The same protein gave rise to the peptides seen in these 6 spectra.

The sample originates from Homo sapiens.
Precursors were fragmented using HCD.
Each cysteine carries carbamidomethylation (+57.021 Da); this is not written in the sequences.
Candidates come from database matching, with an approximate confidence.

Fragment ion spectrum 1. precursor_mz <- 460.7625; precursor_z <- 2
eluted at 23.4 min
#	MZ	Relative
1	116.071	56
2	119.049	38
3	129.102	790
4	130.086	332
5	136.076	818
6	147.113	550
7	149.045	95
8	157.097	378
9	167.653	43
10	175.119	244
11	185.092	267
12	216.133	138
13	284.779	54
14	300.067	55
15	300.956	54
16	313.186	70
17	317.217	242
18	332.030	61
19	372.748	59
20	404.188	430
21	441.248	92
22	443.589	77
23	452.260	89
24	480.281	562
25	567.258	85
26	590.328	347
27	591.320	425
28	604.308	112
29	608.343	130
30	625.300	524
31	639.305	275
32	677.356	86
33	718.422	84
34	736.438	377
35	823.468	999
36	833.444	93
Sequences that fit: {"PSKQYGLK": "firm"}
Fragment annotation: 147.113 y1, 317.217 y3, 480.281 y4, 608.343 y5, 736.438 y6, 823.468 y7, 185.092 b2, 313.186 b3, 441.248 b4, 604.308 b5, 129.102 y1-H2O, 130.086 y1-NH3, 591.320 y5-NH3, 157.097 a2, 216.133 internal SK, 136.076 immonium Y

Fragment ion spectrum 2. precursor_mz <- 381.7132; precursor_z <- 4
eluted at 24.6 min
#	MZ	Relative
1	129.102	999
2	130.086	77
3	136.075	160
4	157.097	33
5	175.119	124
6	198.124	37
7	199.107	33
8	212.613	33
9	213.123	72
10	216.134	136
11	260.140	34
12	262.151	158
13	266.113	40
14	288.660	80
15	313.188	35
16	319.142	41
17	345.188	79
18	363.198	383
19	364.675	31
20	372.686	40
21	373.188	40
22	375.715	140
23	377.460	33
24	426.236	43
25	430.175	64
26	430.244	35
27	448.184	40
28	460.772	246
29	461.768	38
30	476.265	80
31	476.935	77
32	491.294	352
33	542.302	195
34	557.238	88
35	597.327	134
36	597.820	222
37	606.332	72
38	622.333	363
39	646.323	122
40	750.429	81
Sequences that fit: {"PSKQYGLKMKTSR": "firm"}
Fragment annotation: 175.119 y1, 262.151 y2, 363.198 y3, 491.294 y4, 622.333 y5, 750.429 y6, 375.715 y6²⁺, 460.772 y8²⁺, 542.302 y9²⁺, 606.332 y10²⁺, 476.265 y12³⁺, 313.188 b3, 157.097 b3²⁺, 345.188 b9³⁺, 597.327 y10-H2O²⁺, 597.820 y10-NH3²⁺, 212.613 b4-NH3²⁺, 377.460 precursor-NH3⁴⁺, 198.124 internal SK-H2O, 216.134 internal SK, 136.075 immonium Y

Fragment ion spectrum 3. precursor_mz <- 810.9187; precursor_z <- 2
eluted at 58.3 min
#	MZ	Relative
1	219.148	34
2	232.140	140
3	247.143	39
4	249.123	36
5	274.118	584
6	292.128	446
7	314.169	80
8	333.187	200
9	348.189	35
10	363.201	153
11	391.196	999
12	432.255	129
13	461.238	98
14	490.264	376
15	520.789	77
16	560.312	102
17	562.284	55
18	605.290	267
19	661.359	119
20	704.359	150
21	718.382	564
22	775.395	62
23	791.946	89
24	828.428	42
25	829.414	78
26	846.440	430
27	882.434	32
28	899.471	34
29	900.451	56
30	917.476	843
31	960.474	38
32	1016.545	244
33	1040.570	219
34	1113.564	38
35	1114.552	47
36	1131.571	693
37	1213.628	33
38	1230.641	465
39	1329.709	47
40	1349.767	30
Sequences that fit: {"(+43.01)-TFVVDVAQGTQVTGR": "firm"}
Fragment annotation: 232.140 y2, 333.187 y3, 432.255 y4, 560.312 y5, 661.359 y6, 718.382 y7, 846.440 y8, 917.476 y9, 1016.545 y10, 1131.571 y11, 1230.641 y12, 1329.709 y13, 292.128 b2, 391.196 b3, 490.264 b4, 605.290 b5, 704.359 b6, 775.395 b7, 960.474 b9, 828.428 y8-H2O, 829.414 y8-NH3, 899.471 y9-H2O, 900.451 y9-NH3, 1113.564 y11-H2O, 1114.552 y11-NH3, 274.118 b2-H2O, 363.201 a3, 219.148 internal FV-CO, 247.143 internal FV, 314.169 internal VVD, 461.238 internal FVVD

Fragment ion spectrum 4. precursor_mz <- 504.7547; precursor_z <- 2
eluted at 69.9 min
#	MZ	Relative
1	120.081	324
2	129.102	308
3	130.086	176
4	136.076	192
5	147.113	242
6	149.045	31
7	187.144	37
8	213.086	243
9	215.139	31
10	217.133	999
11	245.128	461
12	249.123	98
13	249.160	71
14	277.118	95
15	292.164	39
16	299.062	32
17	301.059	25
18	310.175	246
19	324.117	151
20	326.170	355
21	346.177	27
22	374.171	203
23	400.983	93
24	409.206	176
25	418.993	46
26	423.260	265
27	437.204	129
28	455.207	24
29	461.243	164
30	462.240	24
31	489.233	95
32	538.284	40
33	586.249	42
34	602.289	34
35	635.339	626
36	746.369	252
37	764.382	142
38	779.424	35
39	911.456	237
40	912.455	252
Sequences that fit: {"PFEPDLYK": "firm"}
Fragment annotation: 147.113 y1, 310.175 y2, 423.260 y3, 538.284 y4, 635.339 y5, 764.382 y6, 911.456 y7, 245.128 b2, 374.171 b3, 586.249 b5, 129.102 y1-H2O, 130.086 y1-NH3, 292.164 y2-H2O, 746.369 y6-H2O, 217.133 a2, 346.177 a3, 213.086 internal PD, 249.123 internal FE-CO, 277.118 internal FE, 326.170 internal PDL, 489.233 internal PDLY, 120.081 immonium F, 136.076 immonium Y, 912.455 y7 13C

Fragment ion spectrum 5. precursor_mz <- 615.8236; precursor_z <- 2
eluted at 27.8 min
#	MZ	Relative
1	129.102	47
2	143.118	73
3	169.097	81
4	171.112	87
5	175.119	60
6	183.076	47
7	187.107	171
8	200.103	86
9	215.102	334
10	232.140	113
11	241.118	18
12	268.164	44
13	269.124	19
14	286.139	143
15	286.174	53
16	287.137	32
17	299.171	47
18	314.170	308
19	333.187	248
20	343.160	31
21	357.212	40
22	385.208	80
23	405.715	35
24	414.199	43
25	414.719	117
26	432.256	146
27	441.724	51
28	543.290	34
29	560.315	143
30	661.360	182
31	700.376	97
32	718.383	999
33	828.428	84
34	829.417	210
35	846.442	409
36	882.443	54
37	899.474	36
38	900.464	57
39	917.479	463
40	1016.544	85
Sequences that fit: {"VDVAQGTQVTGR": "firm"}
Fragment annotation: 175.119 y1, 232.140 y2, 333.187 y3, 432.256 y4, 560.315 y5, 661.360 y6, 718.383 y7, 846.442 y8, 917.479 y9, 1016.544 y10, 215.102 b2, 314.170 b3, 385.208 b4, 543.290 y5-NH3, 700.376 y7-H2O, 828.428 y8-H2O, 829.417 y8-NH3, 414.719 y8-H2O²⁺, 899.474 y9-H2O, 187.107 a2, 286.174 a3, 357.212 a4, 143.118 internal VA-CO, 171.112 internal VA, 200.103 internal AQ, 269.124 internal QGT-H2O, 286.139 internal DVA, 287.137 internal QGT, 299.171 internal VAQ, 414.199 internal DVAQ

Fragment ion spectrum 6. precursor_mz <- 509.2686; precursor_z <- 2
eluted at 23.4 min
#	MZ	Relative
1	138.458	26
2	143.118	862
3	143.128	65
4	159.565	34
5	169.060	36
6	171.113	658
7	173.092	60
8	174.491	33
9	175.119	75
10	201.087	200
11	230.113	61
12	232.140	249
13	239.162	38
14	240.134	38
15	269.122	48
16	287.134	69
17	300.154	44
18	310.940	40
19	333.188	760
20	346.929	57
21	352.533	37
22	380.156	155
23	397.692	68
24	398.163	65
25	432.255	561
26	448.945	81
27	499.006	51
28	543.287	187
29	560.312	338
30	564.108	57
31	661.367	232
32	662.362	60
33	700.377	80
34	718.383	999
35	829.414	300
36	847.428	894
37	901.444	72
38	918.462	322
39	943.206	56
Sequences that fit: {"VAQ(+0.98)GTQVTGR": "firm"}
Fragment annotation: 175.119 y1, 232.140 y2, 333.188 y3, 432.255 y4, 560.312 y5, 661.367 y6, 718.383 y7, 847.428 y8, 918.462 y9, 171.113 b2, 300.154 b3, 543.287 y5-NH3, 700.377 y7-H2O, 829.414 y8-H2O, 901.444 y9-NH3, 143.118 a2, 173.092 internal AQ(+0.98)-CO, 201.087 internal AQ(+0.98), 230.113 internal TQ, 269.122 internal GTQ-H2O, 287.134 internal GTQ

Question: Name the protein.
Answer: Proliferation-associated protein 2G4 (PA2G4, Q9UQ80).

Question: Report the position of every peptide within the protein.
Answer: TFVVDVAQGTQVTGR (124-138), VDVAQGTQVTGR (127-138), VAQGTQVTGR (129-138), PSKQYGLK (251-258), PSKQYGLKMKTSR (251-263), PFEPDLYK (337-344).

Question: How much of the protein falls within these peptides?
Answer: Coverage by residue: 36 of 394 (9%).